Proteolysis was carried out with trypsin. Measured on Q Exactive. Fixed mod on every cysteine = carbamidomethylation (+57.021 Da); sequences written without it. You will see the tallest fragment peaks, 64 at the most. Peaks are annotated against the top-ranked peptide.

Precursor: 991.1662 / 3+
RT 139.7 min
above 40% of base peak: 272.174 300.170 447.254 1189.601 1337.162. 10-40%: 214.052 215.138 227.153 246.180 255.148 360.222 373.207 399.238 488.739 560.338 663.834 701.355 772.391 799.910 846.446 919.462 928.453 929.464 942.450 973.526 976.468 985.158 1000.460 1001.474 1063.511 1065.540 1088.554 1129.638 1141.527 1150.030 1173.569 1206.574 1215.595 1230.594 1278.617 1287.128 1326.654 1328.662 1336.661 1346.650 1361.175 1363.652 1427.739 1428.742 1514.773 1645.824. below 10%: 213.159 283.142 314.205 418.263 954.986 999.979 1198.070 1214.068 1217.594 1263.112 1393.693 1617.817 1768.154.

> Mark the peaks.
LV internal	213.159
y2	246.180
a2	272.174
b2	300.170
IIS internal	314.205
y3	360.222
b3	399.238
y4	447.254
y5	560.338
y12++	663.834
y9	973.526
precursor-H2O+++	985.158
b17++	999.979
y10	1088.554
b20-NH3++	1141.527
b20++	1150.030
y11	1189.601
b21-NH3++	1198.070
b21++	1206.574
b10	1215.595
b22++	1263.112
y23-NH3++	1278.617
y23++	1287.128
y12	1326.654
y24++	1336.661
y24++ M+1	1337.162
b24++	1363.652
b12	1427.739
b12 M+1	1428.742
b13	1514.773
a14	1617.817
b14	1645.824

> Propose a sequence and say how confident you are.
WLVLDTDTRDLVSMHTDGNEIISNVK - almost certain, 99%

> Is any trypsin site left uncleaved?
Missed cleavage count: 1; located after R9.

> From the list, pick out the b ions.
b2, b3, b10, b12, b13, b14, b17, b20, b21, b22 and b24.